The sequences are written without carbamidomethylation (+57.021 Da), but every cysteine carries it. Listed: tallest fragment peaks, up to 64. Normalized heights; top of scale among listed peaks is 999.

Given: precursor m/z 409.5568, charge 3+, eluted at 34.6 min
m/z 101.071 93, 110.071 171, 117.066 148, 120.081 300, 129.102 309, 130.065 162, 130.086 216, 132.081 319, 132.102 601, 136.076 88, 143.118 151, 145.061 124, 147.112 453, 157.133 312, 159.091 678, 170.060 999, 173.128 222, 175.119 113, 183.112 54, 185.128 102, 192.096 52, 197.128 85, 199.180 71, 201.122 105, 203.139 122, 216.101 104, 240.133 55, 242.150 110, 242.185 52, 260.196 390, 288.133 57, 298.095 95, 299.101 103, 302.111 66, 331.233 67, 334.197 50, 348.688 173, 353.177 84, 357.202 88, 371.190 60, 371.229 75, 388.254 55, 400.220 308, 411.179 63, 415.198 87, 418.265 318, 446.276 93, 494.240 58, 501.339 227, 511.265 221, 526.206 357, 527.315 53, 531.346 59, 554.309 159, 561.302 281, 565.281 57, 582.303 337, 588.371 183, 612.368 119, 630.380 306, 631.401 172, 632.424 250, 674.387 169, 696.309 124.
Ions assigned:
- immonium H, 110.071
- y1-H2O, 129.102
- y1-NH3, 130.086
- y1, 147.112
- y4-NH3++, 201.122
- y2-H2O, 242.185
- y2, 260.196
- b2, 298.095
- y3, 331.233
- internal-LGIS, 371.229
- b3, 411.179
- y4, 418.265
- b4, 526.206
- y5, 531.346
- y6, 588.371
- b6, 696.309
Match: HCLDLGISALK
Reliability: confident
Other possibilities: -
Monoisotopic mass: 1225.6489 Da
Error: -0.3 ppm
Share of listed intensity explained: 26%
Backbone bonds with an ion: 9 of 10
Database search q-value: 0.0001
Precursor neutral mass: 1225.649 Da

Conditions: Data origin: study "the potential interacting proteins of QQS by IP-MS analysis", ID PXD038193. The biological source of the sample is Arabidopsis thaliana. Experimental condition: material: anthers; time: flower stage 12-15; genotype: wild type; extract: anti-FLAG immunoprecipitation. Cleavage enzyme: trypsin. Instrument = LTQ; fragmentation = HCD.